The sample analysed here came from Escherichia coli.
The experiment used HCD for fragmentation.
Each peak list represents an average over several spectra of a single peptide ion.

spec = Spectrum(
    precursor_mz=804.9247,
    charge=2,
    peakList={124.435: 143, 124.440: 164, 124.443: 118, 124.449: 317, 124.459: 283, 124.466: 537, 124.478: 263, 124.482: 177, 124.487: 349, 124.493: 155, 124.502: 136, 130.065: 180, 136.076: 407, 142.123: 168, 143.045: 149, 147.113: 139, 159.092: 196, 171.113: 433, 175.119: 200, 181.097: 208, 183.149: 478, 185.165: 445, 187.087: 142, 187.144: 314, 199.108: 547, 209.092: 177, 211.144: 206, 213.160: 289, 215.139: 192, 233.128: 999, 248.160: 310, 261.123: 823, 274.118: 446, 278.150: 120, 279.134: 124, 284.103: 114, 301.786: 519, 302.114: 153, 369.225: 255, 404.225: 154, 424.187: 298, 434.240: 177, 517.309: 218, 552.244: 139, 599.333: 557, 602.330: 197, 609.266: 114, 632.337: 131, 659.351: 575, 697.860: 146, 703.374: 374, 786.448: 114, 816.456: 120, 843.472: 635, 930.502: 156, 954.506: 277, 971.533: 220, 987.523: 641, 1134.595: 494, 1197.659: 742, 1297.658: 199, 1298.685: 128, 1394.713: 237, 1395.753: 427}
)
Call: LTPYYQGI[Methyl]GPAWTK
How sure: 99%
Modified residues: methylation on I8 | Elemental formula: C78H113N17O20 | Calculated monoisotopic mass: 1607.8348 Da | Bonds covered: 11 of 13 | Stretches of unproven order: L1-T2, P10-A11
Identified fragments: 136.076 is Y immonium | 147.113 is y1 | 159.092 is W immonium | 187.144 is a2 | 215.139 is b2 | 248.160 is y2 | 424.187 is internal PYY | 434.240 is y3 | 552.244 is internal PYYQ | 602.330 is y5 | 609.266 is internal PYYQG | 659.351 is y6 | 697.860 is y12++ | 786.448 is y7 | 843.472 is y8 | 954.506 is y9-NH3 | 971.533 is y9 | 1134.595 is y10 | 1297.658 is y11 | 1394.713 is y12